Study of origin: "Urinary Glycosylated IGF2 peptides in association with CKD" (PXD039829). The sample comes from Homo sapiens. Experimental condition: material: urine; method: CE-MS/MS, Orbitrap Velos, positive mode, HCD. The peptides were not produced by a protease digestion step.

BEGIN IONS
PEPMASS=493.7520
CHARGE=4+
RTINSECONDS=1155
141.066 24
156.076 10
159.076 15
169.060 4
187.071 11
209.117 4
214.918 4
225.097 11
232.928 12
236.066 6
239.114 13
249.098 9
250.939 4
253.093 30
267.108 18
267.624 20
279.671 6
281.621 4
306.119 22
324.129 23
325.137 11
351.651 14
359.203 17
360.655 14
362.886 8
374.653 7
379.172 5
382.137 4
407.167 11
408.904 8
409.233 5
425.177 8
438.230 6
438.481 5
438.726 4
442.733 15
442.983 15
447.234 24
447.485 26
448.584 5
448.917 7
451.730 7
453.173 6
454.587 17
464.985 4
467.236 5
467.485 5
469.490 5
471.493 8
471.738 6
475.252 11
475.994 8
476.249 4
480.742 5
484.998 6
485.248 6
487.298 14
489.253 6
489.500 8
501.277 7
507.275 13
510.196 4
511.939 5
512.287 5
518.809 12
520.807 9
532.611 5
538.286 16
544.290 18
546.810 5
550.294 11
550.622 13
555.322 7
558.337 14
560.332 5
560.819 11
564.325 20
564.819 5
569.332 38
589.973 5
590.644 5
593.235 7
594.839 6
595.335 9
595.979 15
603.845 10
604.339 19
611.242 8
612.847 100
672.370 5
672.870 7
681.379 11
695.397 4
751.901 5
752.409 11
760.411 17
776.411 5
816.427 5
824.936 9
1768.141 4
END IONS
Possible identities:
1. ADHEGTHSTKRGHAKSRP, very high
PTMs: none; Formula: C80H130N32O27; Calculated mass: 1970.9783 Da; Precursor mass error: +0.3 ppm; Bond coverage: 14 of 17; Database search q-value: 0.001; Precursor neutral mass: 1970.979 Da; Order not fixed by the main ion series: K10-R11, S16-P18
Fragment ions:
- y11++, 612.847
- y10++, 569.332
- internal DH, 253.093
- y16++++ isotope, 447.485
- y16++++, 447.234
- b3+, 324.129
- y11-NH3++, 604.339
- internal HE, 267.108
- y3+, 359.203
- y12+++, 454.587
- y14++, 760.411
- a2+, 159.076
- y16+++, 595.979
- y5+, 558.337
- y4+, 487.298
- internal TH, 239.114
- y14+++, 507.275
- y9++, 518.809
- y10-NH3++, 560.819
- y7+, 752.409
- b2+, 187.071
- internal HS, 225.097
- y12++, 681.379
- y15+++, 550.294
- y11-H2O++, 603.845
- internal HE-H2O, 249.098
- y15++, 824.936
- y11+++, 408.904
- a4+, 425.177
- y17++++, 475.994
- precursor-NH3++++, 489.500
- b6+, 611.242
- b7++, 374.653
- y12-NH3++, 672.870
- b6-H2O+, 593.235
- b4+, 453.173
- y5++, 279.671
- precursor-H2O++++, 489.253
- y15-NH3++, 816.427
- y12-H2O++, 672.370
- y14-NH3++, 751.901
- y10-H2O++, 560.332
- internal DHE, 382.137
- b5+, 510.196
- y6+, 695.397
- b2-H2O+, 169.060
- y17++++ isotope, 476.249